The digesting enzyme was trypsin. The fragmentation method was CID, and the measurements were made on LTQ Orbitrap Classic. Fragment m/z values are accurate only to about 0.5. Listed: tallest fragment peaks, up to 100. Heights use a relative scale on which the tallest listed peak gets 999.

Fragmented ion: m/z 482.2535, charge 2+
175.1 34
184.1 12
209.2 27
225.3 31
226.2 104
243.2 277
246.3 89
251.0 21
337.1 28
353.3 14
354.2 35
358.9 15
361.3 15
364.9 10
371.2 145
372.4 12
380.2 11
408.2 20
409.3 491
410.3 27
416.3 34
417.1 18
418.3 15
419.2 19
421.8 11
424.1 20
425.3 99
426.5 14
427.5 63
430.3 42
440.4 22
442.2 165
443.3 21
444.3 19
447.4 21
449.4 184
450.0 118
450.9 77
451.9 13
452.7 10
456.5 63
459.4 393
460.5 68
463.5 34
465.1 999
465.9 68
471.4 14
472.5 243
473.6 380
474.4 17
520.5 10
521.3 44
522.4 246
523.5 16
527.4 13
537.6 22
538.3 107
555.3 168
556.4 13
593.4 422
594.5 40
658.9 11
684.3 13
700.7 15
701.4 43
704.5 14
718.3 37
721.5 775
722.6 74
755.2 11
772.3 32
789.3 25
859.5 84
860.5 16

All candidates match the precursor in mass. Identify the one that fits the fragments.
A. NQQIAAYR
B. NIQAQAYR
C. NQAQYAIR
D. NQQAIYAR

D = NQQAIYAR. Count the b and y ions that match: 10 for A, 7 for B, 9 for C and 14 for D.

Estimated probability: 99%
Explained peaks:
ion	m/z
y1	175.1
b2-H2O	225.3
b2-NH3	226.2
b2	243.2
y2	246.3
b3-NH3	354.2
b3	371.2
b3+i	372.4
y3	409.3
y3+i	410.3
y7²⁺ or b4-NH3	425.3
b4	442.2
b4+i	443.3
precursor-H2O²⁺	473.6
y4	522.4
y4+i	523.5
b5-NH3	538.3
b5	555.3
b5+i	556.4
y5	593.4
y5+i	594.5
b6-NH3	701.4
b6	718.3
y6	721.5
y6+i	722.6